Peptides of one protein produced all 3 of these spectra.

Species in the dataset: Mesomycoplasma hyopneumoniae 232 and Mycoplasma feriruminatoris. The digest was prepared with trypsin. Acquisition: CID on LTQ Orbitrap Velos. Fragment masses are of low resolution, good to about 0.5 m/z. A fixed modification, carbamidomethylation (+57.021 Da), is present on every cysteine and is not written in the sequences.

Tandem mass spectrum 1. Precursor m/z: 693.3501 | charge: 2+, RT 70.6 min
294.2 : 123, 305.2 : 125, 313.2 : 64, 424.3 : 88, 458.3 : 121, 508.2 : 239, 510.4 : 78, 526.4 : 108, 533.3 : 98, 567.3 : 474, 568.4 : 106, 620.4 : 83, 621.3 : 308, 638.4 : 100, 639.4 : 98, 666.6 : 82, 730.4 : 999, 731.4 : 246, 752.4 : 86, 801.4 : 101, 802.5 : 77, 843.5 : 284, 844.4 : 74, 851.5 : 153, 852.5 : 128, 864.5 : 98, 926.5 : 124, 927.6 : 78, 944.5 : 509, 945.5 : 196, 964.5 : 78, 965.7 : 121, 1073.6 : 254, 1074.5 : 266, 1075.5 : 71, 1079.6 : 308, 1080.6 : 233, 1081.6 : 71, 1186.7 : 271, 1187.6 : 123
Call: QALETIYGSEFK
Estimated probability: 99%
Alternatives: none in contention
Identified fragments:
294.2 : 123 (y2), 305.2 : 125 (none), 313.2 : 64 (b3), 424.3 : 88 (b4-H2O), 458.3 : 121 (none), 508.2 : 239 (none), 510.4 : 78 (y4), 526.4 : 108 (b5-NH3), 533.3 : 98 (none), 567.3 : 474 (y5), 568.4 : 106 (y5 M+1), 620.4 : 83 (none), 621.3 : 308 (none), 638.4 : 100 (b6-H2O), 639.4 : 98 (none), 666.6 : 82 (none), 730.4 : 999 (y6), 731.4 : 246 (y6 M+1), 752.4 : 86 (none), 801.4 : 101 (b7-H2O), 802.5 : 77 (none), 843.5 : 284 (y7), 844.4 : 74 (y7 M+1), 851.5 : 153 (none), 852.5 : 128 (none), 864.5 : 98 (none), 926.5 : 124 (y8-H2O), 927.6 : 78 (none), 944.5 : 509 (y8), 945.5 : 196 (none), 964.5 : 78 (none), 965.7 : 121 (none), 1073.6 : 254 (y9), 1074.5 : 266 (b10-H2O), 1075.5 : 71 (none), 1079.6 : 308 (none), 1080.6 : 233 (none), 1081.6 : 71 (none), 1186.7 : 271 (y10), 1187.6 : 123 (y10 M+1)

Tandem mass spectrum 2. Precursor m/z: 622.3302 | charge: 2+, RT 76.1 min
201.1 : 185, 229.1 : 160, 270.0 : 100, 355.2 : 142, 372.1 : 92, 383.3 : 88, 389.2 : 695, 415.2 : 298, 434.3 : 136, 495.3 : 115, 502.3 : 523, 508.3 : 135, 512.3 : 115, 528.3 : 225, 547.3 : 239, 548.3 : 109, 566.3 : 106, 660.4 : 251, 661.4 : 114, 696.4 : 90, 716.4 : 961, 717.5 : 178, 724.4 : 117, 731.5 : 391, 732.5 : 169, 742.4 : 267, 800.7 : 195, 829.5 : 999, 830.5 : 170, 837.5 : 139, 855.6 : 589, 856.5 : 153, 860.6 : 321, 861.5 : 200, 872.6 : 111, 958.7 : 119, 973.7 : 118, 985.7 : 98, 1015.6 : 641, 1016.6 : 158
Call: DLGELDVLNQK
Estimated probability: 99%
Alternatives: none in contention
Identified fragments:
201.1 : 185 (a2), 229.1 : 160 (b2), 270.0 : 100 (none), 355.2 : 142 (none), 372.1 : 92 (none), 383.3 : 88 (none), 389.2 : 695 (y3), 415.2 : 298 (b4), 434.3 : 136 (none), 495.3 : 115 (none), 502.3 : 523 (y4), 508.3 : 135 (y9²⁺), 512.3 : 115 (none), 528.3 : 225 (b5), 547.3 : 239 (none), 548.3 : 109 (none), 566.3 : 106 (none), 660.4 : 251 (none), 661.4 : 114 (none), 696.4 : 90 (none), 716.4 : 961 (y6), 717.5 : 178 (y6 M+1), 724.4 : 117 (b7-H2O), 731.5 : 391 (none), 732.5 : 169 (none), 742.4 : 267 (b7), 800.7 : 195 (none), 829.5 : 999 (y7), 830.5 : 170 (y7 M+1), 837.5 : 139 (b8-H2O), 855.6 : 589 (b8), 856.5 : 153 (b8 M+1), 860.6 : 321 (none), 861.5 : 200 (none), 872.6 : 111 (none), 958.7 : 119 (y8), 973.7 : 118 (none), 985.7 : 98 (none), 1015.6 : 641 (y9), 1016.6 : 158 (y9 M+1)

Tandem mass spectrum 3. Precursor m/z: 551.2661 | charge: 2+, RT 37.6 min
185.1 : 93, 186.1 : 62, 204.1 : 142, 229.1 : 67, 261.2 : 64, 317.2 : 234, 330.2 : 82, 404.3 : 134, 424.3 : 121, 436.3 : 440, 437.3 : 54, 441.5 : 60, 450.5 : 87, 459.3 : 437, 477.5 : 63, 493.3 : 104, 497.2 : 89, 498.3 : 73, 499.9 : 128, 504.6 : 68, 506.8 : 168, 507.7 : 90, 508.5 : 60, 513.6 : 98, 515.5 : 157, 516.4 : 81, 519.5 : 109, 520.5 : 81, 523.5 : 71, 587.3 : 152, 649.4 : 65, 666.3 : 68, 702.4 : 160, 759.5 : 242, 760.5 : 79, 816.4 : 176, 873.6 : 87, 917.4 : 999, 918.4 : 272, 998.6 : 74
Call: AITNDYYNK
Estimated probability: 99%
Alternatives: none in contention
Identified fragments:
185.1 : 93 (b2), 186.1 : 62 (none), 204.1 : 142 (none), 229.1 : 67 (none), 261.2 : 64 (y2), 317.2 : 234 (none), 330.2 : 82 (none), 404.3 : 134 (none), 424.3 : 121 (y3), 436.3 : 440 (none), 437.3 : 54 (none), 441.5 : 60 (none), 450.5 : 87 (none), 459.3 : 437 (y7²⁺), 477.5 : 63 (none), 493.3 : 104 (none), 497.2 : 89 (b5-H2O), 498.3 : 73 (none), 499.9 : 128 (none), 504.6 : 68 (none), 506.8 : 168 (y8-H2O²⁺), 507.7 : 90 (none), 508.5 : 60 (none), 513.6 : 98 (none), 515.5 : 157 (none), 516.4 : 81 (none), 519.5 : 109 (none), 520.5 : 81 (none), 523.5 : 71 (none), 587.3 : 152 (y4), 649.4 : 65 (none), 666.3 : 68 (none), 702.4 : 160 (y5), 759.5 : 242 (none), 760.5 : 79 (none), 816.4 : 176 (y6), 873.6 : 87 (none), 917.4 : 999 (y7), 918.4 : 272 (y7 M+1), 998.6 : 74 (none)

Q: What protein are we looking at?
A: Membrane lipoprotein (mhp640, Q5ZZR7, Mesomycoplasma hyopneumoniae).

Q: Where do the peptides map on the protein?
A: AITNDYYNK (524-532), DLGELDVLNQK (692-702), QALETIYGSEFK (788-799).

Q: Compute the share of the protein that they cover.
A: Coverage = 32/822 residues = 4%.